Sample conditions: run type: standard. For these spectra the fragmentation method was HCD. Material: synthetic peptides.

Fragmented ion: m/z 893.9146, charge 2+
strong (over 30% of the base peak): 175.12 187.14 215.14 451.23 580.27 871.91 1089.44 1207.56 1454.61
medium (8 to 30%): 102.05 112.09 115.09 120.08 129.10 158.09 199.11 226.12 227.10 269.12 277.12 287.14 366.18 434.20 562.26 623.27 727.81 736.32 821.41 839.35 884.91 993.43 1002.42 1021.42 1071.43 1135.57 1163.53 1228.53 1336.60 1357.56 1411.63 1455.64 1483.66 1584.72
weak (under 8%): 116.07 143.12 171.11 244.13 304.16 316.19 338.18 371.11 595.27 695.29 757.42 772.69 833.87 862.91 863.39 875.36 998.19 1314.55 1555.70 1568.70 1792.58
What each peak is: y1 175.12, y2 304.16, y3 451.23, y4 580.27, y5 695.29, y7 839.35, y8 1002.42, y9 1089.44, y10^2 623.27, y12^2 736.32, b2 215.14, b3 316.19, b11 1207.56, b12 1336.60, b13 1483.66, y1-NH3 158.09, y2-NH3 287.14, y3-NH3 434.20, y4-H2O 562.26, y9-H2O 1071.43, y10-NH3 1228.53, y11-NH3 1357.56, y12-NH3 1454.61, y12-NH3^2 727.81, y13-NH3 1555.70, b11-H2O^2 595.27, a2 187.14, parent-H2O^2 884.91, internal-TP-CO 171.11, internal-TP 199.11, internal-PE 227.10, internal-EF 277.12, imm. E 102.05, imm. R-NH3 112.09, imm. F 120.08
Plausible peptides: {"TLTPERSYGSDEFER": "99%"}
PTMs: none; Molecular formula: C76H115N21O29; Precursor mass error: -1.3 ppm; Matched intensity: 73%; Measured neutral mass: 1785.815 Da